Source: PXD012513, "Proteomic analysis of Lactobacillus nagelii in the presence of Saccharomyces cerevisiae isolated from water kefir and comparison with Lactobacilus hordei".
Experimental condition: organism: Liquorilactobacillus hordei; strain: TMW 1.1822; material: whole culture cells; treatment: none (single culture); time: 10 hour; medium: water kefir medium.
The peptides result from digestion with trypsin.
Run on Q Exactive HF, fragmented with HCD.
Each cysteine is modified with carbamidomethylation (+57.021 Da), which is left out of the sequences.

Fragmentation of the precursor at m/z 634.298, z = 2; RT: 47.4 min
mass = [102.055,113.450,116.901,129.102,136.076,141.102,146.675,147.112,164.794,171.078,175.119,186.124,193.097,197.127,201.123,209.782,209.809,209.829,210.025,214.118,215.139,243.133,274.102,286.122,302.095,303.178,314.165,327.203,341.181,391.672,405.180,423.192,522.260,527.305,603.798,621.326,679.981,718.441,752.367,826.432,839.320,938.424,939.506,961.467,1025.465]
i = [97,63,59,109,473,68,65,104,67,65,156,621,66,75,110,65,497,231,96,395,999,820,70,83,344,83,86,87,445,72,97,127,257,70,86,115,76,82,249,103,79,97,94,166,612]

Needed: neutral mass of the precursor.
(m/z − 1.00728) × 2 = 1266.581 Da.

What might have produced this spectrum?
LESGEMVVEM[Oxidation]K (0.99)

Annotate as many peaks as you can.
102.055 is immonium E | 129.102 is y1-18 | 147.112 is y1 | 215.139 is a2 | 243.133 is b2 | 274.102 is internal ESG | 405.180 is y3-18 | 423.192 is y3 | 522.260 is y4 | 621.326 is y5 | 752.367 is y6 | 938.424 is y8 | 961.467 is y9-64 | 1025.465 is y9

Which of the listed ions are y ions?
y1, y3, y4, y5, y6, y8 and y9.

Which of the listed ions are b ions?
b2.